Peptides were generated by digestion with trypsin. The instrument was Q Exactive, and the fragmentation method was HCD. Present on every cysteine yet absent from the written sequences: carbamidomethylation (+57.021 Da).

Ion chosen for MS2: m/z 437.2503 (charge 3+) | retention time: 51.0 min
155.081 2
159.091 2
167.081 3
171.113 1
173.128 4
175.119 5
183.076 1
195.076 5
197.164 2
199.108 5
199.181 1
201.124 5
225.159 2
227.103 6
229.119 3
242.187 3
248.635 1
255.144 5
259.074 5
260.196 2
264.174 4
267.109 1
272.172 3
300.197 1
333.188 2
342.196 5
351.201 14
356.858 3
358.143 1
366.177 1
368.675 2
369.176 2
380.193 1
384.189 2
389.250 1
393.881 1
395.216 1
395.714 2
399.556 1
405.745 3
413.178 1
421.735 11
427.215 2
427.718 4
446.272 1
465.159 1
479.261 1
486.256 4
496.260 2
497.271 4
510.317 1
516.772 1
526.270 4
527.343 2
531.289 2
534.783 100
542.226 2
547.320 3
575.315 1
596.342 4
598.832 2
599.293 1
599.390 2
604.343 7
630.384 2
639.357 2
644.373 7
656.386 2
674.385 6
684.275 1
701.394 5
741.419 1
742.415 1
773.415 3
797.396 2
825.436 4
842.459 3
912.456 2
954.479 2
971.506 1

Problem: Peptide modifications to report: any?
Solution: No, there is none to report.

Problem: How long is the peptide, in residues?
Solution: The peptide is 10 residues long.

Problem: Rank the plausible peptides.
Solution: LKPEWEVRPR
How sure: 99%

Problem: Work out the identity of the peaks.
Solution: Imm-W = 159.091, y1+ = 175.119, int(PE-CO) = 199.108, int(EV-CO) = 201.124, b2-NH3+ = 225.159, int(PE) = 227.103, int(EV) = 229.119, b2+ = 242.187, y2-NH3+ = 255.144, y4++ = 264.174, y2+ = 272.172, y8+++ = 356.858, y9+++ = 399.556, y6++ = 421.735, y7++ = 486.256, y4-NH3+ = 510.317, y8-NH3++ = 526.270, y4+ = 527.343, y8++ = 534.783, int(PEWE) = 542.226, y9++ = 598.832, y5-NH3+ = 639.357, y5+ = 656.386, int(PEWEVR) = 797.396, y6-NH3+ = 825.436, y6+ = 842.459, y7-NH3+ = 954.479, y7+ = 971.506